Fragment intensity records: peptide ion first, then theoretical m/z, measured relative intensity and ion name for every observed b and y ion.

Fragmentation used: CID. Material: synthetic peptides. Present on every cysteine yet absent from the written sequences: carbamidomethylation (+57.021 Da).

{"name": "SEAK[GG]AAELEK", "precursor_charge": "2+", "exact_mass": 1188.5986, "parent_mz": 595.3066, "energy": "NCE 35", "moz": [487.269, 660.356, 530.257, 589.319, 389.239, 518.282, 973.531, 902.494, 1043.500, 451.751, 801.374, 672.331, 217.082, 914.458, 288.119, 276.155, 551.791, 457.733, 522.254, 601.294, 330.682, 401.190], "I": [100, 66, 28, 20, 19, 18, 18, 17, 17, 14, 12, 11, 10, 10, 8, 7, 4, 2, 2, 2, 1, 1], "assignment": ["y8^2", "y6", "b4", "y5", "y3", "y4", "y8", "y7", "b9", "y7^2", "b7", "b6", "b2", "b8", "b3", "y2", "y9^2", "b8^2", "b9^2", "b5", "y6^2", "b7^2"]}

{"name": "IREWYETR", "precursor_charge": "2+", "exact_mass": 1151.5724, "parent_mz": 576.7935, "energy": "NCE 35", "moz": [568.273, 877.420, 276.167, 405.209, 748.378, 293.161, 489.738, 520.251], "I": [100, 14, 9, 5, 3, 2, 1, 1], "assignment": ["y4", "b6", "y2", "y3", "b5", "b4^2", "b7^2", "y7^2"]}

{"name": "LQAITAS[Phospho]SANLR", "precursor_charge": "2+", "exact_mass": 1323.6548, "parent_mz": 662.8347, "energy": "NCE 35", "moz": [899.398, 1083.519, 313.187, 727.313, 242.150, 426.271, 1012.482, 798.351, 598.356, 560.315, 402.246, 473.283, 606.293, 542.263, 288.203, 527.319, 450.203, 1150.550, 399.679, 506.745, 1037.466, 765.354, 852.386, 923.423], "I": [100, 61, 58, 38, 36, 33, 31, 28, 26, 19, 15, 15, 15, 11, 10, 10, 6, 6, 5, 5, 5, 2, 2, 2], "assignment": ["y8", "y10", "b3", "y6", "b2", "b4", "y9", "y7", "b6", "y5", "y3", "y4", "y11^2", "y10^2", "y2", "b5", "y8^2", "b11", "y7^2", "y9^2", "b10", "b7", "b8", "b9"]}

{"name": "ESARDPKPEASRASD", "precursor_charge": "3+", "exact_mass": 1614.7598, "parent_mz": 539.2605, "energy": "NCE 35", "moz": [529.267, 559.247, 832.380, 416.693, 784.395, 606.284, 480.741], "I": [100, 77, 23, 10, 3, 2, 1], "assignment": ["y10^2", "b5", "y8", "y8^2", "b7", "y6", "y9^2"]}

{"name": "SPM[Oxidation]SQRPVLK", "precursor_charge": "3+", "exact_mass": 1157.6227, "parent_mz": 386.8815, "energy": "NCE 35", "moz": [487.776, 536.303, 456.318, 414.259, 359.265, 352.163, 185.092, 506.766, 450.224, 370.742, 147.113, 306.713, 260.197, 400.690], "I": [100, 64, 47, 40, 33, 29, 18, 18, 16, 9, 7, 7, 2, 2], "assignment": ["y8^2", "y9^2", "y4", "y7^2", "y3", "b6^2", "b2", "b9^2", "b8^2", "y6^2", "y1", "y5^2", "y2", "b7^2"]}

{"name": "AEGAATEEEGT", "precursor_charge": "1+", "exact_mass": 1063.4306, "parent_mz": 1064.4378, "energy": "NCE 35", "moz": [888.358, 945.380, 759.316, 864.358, 630.273, 665.262, 736.300, 807.337, 501.230, 993.401, 400.183, 435.172, 564.215, 329.146], "I": [100, 53, 36, 24, 20, 11, 9, 7, 5, 4, 3, 3, 3, 2], "assignment": ["b9", "b10", "b8", "y9", "b7", "y6", "y7", "y8", "b6", "y10", "b5", "y4", "y5", "b4"]}

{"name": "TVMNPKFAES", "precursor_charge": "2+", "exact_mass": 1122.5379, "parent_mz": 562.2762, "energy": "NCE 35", "moz": [923.429, 509.755, 462.218, 678.346, 446.207, 201.123, 792.389, 889.460, 1018.503, 332.164, 818.423, 543.260, 445.234, 453.198, 235.092, 581.293, 339.676, 671.354, 396.698], "I": [100, 92, 66, 66, 45, 38, 34, 31, 15, 14, 14, 11, 10, 9, 4, 4, 3, 3, 1], "assignment": ["y8", "b9^2", "y8^2", "y6", "b4", "b2", "y7", "b8", "b9", "b3", "b7", "b5", "b8^2", "y4", "y2", "y5", "y6^2", "b6", "y7^2"]}

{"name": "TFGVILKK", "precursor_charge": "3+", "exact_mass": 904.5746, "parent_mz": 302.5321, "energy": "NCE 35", "moz": [329.237, 402.771, 249.123, 388.292, 501.376], "I": [100, 38, 10, 6, 6], "assignment": ["y6^2", "y7^2", "b2", "y3", "y4"]}

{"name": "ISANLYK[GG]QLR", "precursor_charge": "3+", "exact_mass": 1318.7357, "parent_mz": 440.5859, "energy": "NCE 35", "moz": [603.833, 560.317, 416.262, 329.703, 411.235, 658.399, 524.799, 201.123, 499.287, 467.777, 175.119, 288.203, 386.203, 821.463, 516.777, 662.351, 1032.547], "I": [100, 53, 18, 13, 10, 10, 9, 8, 6, 5, 4, 4, 4, 3, 2, 2, 1], "assignment": ["y9^2", "y8^2", "y3", "y4^2", "y5^2", "y4", "y7^2", "b2", "b5", "y6^2", "y1", "y2", "b4", "y5", "b8^2", "b6", "b8"]}

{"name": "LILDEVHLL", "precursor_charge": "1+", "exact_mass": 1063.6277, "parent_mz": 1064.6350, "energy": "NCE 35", "moz": [933.540, 820.456, 382.245, 683.397, 481.313, 725.383, 838.467, 951.551, 610.356, 584.329], "I": [100, 57, 8, 5, 3, 3, 3, 3, 2, 1], "assignment": ["b8", "b7", "y3", "b6", "y4", "y6", "y7", "y8", "y5", "b5"]}

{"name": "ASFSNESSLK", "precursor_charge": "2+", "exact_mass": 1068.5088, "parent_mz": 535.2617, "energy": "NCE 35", "moz": [456.227, 764.378, 911.447, 677.346, 434.261, 499.743, 347.229, 563.304, 393.177, 636.262, 923.411, 159.076, 260.197, 507.220, 723.294, 998.479, 306.145, 810.326], "I": [100, 48, 35, 23, 13, 13, 8, 8, 5, 4, 3, 2, 2, 2, 2, 2, 1, 1], "assignment": ["y8^2", "y7", "y8", "y6", "y4", "y9^2", "y3", "y5", "b4", "b6", "b9", "b2", "y2", "b5", "b7", "y9", "b3", "b8"]}

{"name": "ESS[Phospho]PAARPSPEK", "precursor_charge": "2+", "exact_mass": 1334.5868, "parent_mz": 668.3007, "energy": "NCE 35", "moz": [476.764, 557.293, 713.394, 560.263, 952.521, 603.779, 595.248, 784.431, 779.308, 373.208, 623.207, 217.082, 384.080, 1189.489, 428.238], "I": [100, 38, 24, 14, 13, 9, 7, 7, 6, 4, 3, 2, 2, 2, 1], "assignment": ["y9^2", "y5", "y6", "y10^2", "y9", "y11^2", "b11^2", "y7", "b7", "y3", "b6", "b2", "b3", "b11", "y8^2"]}

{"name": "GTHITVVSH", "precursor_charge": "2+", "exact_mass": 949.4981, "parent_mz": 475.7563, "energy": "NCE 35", "moz": [396.722, 542.293, 655.377, 409.219, 296.135, 447.246, 708.404, 156.077, 243.109, 441.246, 795.436, 609.336, 342.177, 510.267, 398.222, 328.192, 792.436, 305.171, 255.637, 271.650], "I": [100, 53, 44, 35, 31, 22, 16, 15, 15, 15, 15, 11, 8, 8, 7, 3, 3, 2, 1, 1], "assignment": ["y7^2", "y5", "y6", "b4", "b3", "y8^2", "b7", "y1", "y2", "y4", "b8", "b6", "y3", "b5", "b8^2", "y6^2", "y7", "b6^2", "b5^2", "y5^2"]}

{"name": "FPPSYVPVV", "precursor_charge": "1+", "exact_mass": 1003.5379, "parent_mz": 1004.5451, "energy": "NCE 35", "moz": [691.345, 663.371, 887.466, 857.477, 592.277, 576.339, 760.424, 413.276, 429.213, 788.398, 314.207], "I": [100, 20, 13, 7, 5, 4, 3, 2, 2, 2, 1], "assignment": ["b6", "y6", "b8", "y8", "b5", "y5", "y7", "y4", "b4", "b7", "y3"]}